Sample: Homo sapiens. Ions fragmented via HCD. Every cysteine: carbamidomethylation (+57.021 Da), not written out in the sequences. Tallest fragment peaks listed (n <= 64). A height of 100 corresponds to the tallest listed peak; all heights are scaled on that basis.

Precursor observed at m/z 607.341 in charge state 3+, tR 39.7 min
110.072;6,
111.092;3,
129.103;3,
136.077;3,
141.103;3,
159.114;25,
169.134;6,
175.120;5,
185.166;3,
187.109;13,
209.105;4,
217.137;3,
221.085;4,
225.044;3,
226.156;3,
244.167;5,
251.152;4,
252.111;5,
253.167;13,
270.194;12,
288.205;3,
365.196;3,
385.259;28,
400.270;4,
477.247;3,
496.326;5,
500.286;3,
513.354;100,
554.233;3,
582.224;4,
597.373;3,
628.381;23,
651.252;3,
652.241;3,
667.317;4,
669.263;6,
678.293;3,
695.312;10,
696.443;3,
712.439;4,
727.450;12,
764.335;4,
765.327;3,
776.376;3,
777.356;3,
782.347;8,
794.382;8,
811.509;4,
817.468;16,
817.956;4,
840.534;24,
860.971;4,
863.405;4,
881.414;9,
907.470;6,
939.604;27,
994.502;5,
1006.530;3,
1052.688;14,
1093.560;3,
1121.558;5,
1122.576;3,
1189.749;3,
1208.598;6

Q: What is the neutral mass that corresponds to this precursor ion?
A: (m/z − 1.00728) × 3 = 1819.001 Da.

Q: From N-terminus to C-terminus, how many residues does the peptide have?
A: Number of residues: 17.

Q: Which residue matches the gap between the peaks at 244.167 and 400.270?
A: Subtraction gives 156.103, which matches the residue mass of arginine (R) (156.101).

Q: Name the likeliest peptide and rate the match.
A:
1. VSGGTDNHLVLVDLRPK: firm

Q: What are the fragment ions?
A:
m/z 244.167: y2
m/z 400.270: y3
m/z 513.354: y4
m/z 628.381: y5
m/z 727.450: y6
m/z 840.534: y7
m/z 939.604: y8
m/z 1052.688: y9
m/z 1189.749: y10
m/z 860.971: y16²⁺
m/z 187.109: b2
m/z 881.414: b9
m/z 1093.560: b11
m/z 129.103: y1-H2O
m/z 226.156: y2-H2O
m/z 496.326: y4-NH3
m/z 863.405: b9-H2O
m/z 159.114: a2
m/z 251.152: int(HL)
m/z 252.111: int(NH)
m/z 270.194: int(LR)
m/z 365.196: int(NHL)
m/z 110.072: H immonium